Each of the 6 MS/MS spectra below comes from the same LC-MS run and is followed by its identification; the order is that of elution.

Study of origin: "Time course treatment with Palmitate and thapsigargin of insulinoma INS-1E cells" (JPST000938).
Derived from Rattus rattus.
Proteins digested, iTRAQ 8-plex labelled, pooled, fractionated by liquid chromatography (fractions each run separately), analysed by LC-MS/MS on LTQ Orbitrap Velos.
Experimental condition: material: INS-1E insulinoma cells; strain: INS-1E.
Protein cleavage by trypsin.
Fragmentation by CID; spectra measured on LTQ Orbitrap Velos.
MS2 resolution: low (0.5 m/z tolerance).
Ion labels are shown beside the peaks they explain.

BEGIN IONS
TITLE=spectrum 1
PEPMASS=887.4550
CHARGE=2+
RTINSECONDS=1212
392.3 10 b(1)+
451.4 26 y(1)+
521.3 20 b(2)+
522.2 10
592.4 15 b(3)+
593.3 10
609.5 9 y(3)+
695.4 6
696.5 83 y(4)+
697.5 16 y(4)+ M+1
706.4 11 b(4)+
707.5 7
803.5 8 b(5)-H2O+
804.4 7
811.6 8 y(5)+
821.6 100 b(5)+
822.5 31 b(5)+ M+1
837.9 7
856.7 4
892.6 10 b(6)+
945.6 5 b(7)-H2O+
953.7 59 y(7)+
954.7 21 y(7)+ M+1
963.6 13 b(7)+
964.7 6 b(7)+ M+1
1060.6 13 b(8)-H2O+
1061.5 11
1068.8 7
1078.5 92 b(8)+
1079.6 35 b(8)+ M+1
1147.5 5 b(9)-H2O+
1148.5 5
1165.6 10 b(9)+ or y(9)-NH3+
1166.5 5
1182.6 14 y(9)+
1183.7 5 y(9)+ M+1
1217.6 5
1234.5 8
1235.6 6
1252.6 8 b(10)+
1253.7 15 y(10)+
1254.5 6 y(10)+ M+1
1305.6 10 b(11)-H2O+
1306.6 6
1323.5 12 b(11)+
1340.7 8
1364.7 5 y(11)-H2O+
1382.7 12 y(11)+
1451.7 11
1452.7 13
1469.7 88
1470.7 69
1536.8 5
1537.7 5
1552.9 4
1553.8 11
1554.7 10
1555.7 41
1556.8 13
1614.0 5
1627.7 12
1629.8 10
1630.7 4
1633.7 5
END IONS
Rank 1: (+304.21)-SEANDAADSSAK(+304.21)
Reliability: secure, 99%

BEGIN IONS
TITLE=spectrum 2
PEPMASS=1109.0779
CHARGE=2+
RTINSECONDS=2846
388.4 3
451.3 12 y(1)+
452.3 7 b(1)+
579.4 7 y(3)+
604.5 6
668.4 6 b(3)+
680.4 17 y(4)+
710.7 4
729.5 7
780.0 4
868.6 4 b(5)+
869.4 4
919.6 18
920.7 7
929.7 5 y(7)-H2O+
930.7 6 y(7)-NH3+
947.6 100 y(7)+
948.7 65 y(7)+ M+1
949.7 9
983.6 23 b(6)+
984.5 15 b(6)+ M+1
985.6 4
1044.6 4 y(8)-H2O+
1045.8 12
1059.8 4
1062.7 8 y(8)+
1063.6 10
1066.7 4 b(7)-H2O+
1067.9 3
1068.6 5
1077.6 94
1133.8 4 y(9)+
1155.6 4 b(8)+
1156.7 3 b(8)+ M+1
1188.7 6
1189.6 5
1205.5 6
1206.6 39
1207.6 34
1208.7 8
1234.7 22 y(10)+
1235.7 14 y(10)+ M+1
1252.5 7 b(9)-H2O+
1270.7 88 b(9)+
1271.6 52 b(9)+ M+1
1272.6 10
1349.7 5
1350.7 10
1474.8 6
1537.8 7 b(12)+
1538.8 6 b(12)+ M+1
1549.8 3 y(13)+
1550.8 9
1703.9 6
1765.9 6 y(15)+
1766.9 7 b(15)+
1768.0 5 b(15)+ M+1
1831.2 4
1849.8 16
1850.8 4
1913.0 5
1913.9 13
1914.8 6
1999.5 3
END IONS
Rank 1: (+304.21)-M(+15.99)SESLDTADPAVTGAK(+304.21)
Reliability: secure, 99%

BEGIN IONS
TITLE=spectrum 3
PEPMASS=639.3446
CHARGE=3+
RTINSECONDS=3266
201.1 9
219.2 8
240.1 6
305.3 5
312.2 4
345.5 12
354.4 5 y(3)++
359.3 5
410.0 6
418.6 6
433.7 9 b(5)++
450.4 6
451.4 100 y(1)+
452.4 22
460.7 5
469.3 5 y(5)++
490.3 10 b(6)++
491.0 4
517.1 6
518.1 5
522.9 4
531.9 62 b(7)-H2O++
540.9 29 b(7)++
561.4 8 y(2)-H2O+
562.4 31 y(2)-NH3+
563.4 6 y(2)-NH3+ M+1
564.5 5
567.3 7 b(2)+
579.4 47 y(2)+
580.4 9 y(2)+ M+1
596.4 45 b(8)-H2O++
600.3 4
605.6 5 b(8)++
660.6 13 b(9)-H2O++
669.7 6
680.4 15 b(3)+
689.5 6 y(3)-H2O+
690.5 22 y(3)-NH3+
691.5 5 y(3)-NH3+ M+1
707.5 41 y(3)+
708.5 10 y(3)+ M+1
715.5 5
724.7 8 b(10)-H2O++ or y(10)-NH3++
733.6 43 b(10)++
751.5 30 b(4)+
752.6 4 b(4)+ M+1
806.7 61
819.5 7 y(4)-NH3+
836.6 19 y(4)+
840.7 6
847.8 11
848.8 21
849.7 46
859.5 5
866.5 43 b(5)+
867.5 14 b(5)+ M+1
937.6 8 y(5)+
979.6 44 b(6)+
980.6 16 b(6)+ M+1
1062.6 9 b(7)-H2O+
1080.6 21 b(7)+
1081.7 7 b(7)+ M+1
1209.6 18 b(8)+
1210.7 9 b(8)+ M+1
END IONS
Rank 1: (+304.21)-M(+15.99)DLADLTEQQK(+304.21)
Reliability: secure, 99%

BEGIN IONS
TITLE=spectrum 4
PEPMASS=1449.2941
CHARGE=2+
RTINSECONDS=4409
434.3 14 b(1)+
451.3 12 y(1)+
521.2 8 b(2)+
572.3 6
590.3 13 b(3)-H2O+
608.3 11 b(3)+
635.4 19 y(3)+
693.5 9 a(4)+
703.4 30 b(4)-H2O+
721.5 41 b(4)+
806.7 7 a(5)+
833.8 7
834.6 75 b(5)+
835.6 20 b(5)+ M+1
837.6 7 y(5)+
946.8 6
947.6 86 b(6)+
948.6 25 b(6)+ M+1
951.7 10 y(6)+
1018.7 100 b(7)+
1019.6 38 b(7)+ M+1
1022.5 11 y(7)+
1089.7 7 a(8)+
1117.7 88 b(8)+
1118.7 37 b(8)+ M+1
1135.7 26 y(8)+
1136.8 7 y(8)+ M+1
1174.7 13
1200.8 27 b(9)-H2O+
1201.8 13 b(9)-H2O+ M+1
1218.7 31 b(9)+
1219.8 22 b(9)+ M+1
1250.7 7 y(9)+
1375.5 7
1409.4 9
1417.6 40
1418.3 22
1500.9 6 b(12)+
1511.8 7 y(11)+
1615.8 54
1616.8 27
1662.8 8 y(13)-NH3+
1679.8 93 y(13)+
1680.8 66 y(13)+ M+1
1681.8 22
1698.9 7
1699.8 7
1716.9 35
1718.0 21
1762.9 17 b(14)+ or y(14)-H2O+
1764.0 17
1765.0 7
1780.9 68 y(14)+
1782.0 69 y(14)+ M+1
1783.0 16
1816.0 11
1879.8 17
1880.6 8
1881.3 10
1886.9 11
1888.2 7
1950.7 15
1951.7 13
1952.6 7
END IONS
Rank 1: (+304.21)-ESSLILAVTPANM(+15.99)DLANSDALK(+304.21)
Reliability: secure, 99%

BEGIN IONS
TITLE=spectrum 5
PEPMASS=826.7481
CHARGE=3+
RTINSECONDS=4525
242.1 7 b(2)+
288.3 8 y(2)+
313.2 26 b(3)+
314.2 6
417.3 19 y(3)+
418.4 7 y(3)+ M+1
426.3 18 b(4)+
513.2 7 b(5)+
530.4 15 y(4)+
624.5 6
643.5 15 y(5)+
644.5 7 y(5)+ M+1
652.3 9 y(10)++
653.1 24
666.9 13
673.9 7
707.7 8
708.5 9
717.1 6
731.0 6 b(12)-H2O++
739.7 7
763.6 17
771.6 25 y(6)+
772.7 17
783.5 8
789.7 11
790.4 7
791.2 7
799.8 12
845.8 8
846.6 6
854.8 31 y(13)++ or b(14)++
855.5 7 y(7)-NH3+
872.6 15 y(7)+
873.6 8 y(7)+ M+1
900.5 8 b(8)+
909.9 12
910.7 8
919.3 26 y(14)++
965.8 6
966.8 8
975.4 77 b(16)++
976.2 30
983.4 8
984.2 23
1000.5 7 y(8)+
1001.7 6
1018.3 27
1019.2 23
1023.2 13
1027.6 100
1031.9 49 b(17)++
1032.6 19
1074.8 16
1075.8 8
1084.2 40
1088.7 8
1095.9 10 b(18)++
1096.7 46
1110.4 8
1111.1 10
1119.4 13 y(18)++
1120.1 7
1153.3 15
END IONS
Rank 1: (+42.01)-AQALSEEEFQRM(+15.99)QTQLLELR
Reliability: secure, 99%

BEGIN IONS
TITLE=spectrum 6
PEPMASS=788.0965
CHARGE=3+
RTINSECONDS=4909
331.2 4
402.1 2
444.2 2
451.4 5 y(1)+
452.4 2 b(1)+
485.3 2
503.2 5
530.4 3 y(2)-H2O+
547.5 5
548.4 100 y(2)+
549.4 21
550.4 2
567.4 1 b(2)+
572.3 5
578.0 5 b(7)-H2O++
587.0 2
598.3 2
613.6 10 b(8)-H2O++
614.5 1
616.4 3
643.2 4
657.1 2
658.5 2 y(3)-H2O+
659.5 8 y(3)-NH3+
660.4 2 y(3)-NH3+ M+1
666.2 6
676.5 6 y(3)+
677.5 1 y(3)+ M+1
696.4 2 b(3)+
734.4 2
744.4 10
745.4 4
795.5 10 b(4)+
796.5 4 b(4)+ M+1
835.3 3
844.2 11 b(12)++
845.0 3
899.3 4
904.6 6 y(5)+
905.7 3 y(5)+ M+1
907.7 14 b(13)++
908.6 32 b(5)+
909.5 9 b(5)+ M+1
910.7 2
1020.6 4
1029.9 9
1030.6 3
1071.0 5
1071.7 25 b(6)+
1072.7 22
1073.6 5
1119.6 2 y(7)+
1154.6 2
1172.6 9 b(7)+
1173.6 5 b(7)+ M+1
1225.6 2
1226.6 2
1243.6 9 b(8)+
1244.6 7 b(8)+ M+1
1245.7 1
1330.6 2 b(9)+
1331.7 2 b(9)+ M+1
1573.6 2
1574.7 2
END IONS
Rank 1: (+304.21)-FDEVLYTASQDLQPK(+304.21)
Reliability: secure, 99%